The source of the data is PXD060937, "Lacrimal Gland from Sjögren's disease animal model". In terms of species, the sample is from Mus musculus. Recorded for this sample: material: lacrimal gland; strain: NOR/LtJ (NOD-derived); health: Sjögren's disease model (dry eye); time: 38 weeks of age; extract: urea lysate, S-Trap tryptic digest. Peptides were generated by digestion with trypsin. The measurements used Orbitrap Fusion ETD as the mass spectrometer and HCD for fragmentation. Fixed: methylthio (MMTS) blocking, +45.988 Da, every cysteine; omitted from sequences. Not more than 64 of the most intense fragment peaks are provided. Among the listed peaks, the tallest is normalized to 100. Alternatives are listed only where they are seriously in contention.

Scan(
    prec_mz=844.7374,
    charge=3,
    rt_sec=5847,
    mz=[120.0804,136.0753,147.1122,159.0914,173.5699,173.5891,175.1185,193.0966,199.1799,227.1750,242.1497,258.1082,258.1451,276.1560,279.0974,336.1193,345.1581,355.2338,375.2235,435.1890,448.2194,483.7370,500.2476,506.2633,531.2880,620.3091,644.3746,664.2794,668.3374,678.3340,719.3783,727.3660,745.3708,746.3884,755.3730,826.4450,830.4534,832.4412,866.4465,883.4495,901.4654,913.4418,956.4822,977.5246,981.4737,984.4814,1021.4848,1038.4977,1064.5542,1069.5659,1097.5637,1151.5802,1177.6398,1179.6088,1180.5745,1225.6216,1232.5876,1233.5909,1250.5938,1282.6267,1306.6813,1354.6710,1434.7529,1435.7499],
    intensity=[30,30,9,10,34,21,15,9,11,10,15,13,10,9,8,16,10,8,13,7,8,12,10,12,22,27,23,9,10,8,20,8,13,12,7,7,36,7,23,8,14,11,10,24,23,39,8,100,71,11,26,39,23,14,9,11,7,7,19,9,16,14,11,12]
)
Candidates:
- ILQSSSEVGYDAMLGDFVNMVEK | 99%
Modifications: none; Precursor error: -0.8 ppm; Matched intensity: 47%; Backbone bonds with an ion: 15 of 22; From protein: 60 kDa heat shock protein, mitochondrial (Hspd1, P63038); Location: 494-516; Taxon: Mus musculus; Observed mass: 2531.190 Da; Order not shown by the fragments: S4-E7, V8-G9, Y10-A12
Peak identities: 1038.4977 y9, 1151.5802 y10, 120.0804 imm F, 136.0753 imm Y, 620.3091 y5, 981.4737 y8, 866.4465 y7, 719.3783 y6, 1250.5938 b12, 336.1193 int. GYD, 242.1497 int. LQ, 901.4654 b9, 745.3708 b7, 375.2235 y3, 506.2633 y4, 199.1799 a2, 345.1581 int. VNM, 227.1750 b2, 258.1451 y2-H2O, 1282.6267 y11, 276.1560 y2, 147.1122 y1, 355.2338 b3, 883.4495 b9-H2O, 727.3660 b7-H2O, 279.0974 int. YD, 435.1890 int. VGYD, 1233.5909 b12-H2O iso1, 1232.5876 b12-H2O
Looks chimeric with: LDRDPASGTALQEISFWLNLER (3+, m/z 844.44): 175.1185 y1, 500.2476 b4, 531.2880 y4, 644.3746 y5, 668.3374 b6, 755.3730 b7, 830.4534 y6, 913.4418 b9, 977.5246 y7, 984.4814 b10, 1064.5542 y8, 1097.5637 b11, 1177.6398 y9, 1225.6216 b12, 1306.6813 y10, 1354.6710 b13